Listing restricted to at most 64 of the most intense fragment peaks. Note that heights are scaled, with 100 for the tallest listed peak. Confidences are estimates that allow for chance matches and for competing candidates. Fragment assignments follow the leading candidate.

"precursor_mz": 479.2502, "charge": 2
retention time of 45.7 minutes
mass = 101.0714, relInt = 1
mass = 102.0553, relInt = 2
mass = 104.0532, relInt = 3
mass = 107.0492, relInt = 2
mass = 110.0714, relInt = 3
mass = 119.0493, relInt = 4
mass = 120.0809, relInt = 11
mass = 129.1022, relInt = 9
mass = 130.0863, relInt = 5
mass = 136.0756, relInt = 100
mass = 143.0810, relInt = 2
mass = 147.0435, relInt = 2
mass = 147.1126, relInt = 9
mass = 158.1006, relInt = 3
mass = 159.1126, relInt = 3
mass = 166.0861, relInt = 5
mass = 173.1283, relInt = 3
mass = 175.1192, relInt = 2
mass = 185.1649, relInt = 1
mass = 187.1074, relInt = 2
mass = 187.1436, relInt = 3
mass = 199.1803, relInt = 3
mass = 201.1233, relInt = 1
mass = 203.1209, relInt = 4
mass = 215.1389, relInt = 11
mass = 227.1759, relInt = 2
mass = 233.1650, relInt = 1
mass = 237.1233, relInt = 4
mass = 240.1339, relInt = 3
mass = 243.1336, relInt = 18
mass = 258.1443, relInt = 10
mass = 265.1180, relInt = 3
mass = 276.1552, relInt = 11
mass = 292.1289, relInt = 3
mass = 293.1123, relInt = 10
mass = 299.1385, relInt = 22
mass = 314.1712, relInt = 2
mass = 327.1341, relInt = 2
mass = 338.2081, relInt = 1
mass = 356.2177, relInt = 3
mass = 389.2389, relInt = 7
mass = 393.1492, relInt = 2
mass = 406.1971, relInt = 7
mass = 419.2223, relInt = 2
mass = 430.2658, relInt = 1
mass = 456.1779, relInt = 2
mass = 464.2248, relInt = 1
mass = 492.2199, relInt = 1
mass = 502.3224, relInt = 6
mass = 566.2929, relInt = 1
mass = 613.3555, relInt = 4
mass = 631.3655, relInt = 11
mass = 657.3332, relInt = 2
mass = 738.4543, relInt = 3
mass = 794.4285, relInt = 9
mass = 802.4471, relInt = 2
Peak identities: 147.1126 -> y1; 276.1552 -> y2; 389.2389 -> y3; 502.3224 -> y4; 631.3655 -> y5; 794.4285 -> y6; 327.1341 -> b2; 456.1779 -> b3; 129.1022 -> y1-H2O; 130.0863 -> y1-NH3; 258.1443 -> y2-H2O; 613.3555 -> y5-H2O; 299.1385 -> a2; 199.1803 -> internal LI-CO; 215.1389 -> internal EL-CO; 227.1759 -> internal LI; 243.1336 -> internal EL; 265.1180 -> internal YE-CO; 293.1123 -> internal YE; 338.2081 -> internal ELI-H2O; 356.2177 -> internal ELI; 406.1971 -> internal YEL; 102.0553 -> E immonium; 136.0756 -> Y immonium
Potential peptides:
  YYELIEK | very strong, 99%
Elemental formula: C46H68N8O14; Calculated monoisotopic mass: 956.4855 Da; Error: +0.4 ppm; Explained intensity: 77%; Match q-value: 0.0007; From protein: RE68879p (Dmel\CG17168, Q9W5Q1); Protein positions: 371-377; Organism: Drosophila melanogaster; Neutral mass: 956.486 Da; Order not shown by the fragments: none

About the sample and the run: In terms of species, the sample is from Drosophila melanogaster. The proteins were cleaved with trypsin. For these measurements the instrument was Q Exactive and fragmentation was done by HCD.